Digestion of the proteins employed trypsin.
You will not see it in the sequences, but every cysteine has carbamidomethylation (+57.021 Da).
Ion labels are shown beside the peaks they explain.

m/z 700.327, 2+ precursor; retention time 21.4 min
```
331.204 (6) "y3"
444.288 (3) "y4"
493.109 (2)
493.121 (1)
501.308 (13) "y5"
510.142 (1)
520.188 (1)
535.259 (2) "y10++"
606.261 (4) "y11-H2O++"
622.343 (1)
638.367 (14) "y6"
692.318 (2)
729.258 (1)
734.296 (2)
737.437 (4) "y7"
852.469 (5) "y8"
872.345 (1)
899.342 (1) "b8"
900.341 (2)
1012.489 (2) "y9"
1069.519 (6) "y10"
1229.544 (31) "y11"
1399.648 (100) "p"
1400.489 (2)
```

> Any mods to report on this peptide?
Negative.

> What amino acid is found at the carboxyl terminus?
R, arginine.

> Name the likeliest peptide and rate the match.
GICGCDVHGIVGR
P(correct): 0.99